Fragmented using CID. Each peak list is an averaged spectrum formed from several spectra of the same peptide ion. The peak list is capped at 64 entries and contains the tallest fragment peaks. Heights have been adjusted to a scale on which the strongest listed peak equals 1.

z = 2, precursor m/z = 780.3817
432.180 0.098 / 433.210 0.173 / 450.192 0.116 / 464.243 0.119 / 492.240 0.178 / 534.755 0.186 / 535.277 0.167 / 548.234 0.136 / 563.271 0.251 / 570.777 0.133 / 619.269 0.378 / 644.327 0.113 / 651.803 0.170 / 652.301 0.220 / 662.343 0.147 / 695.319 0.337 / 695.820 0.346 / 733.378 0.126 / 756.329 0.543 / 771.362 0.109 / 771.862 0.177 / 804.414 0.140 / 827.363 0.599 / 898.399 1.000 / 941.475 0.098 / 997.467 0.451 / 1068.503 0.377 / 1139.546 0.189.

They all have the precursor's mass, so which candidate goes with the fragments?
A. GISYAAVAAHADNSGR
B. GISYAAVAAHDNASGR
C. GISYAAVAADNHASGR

Candidate A. Matched b and y ions: 18 for A, 16 for B and 14 for C.

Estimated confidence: 99%
Peak labels: 898.399 y9, 827.363 y8, 756.329 y7, 997.467 y10, 619.269 y6, 1068.503 y11, 695.820 y14^2+ iso1, 695.319 y14^2+, 563.271 b6, 652.301 y13^2+ iso1, 1139.546 y12, 534.755 y11^2+, 492.240 b5, 771.862 parent-NH3^2+, 433.210 y4, 651.803 y13^2+, 535.277 a6, 662.343 b7, 804.414 b9, 548.234 y5, 733.378 b8, 464.243 a5, 644.327 b7-H2O, 771.362 parent-H2O^2+, 941.475 b10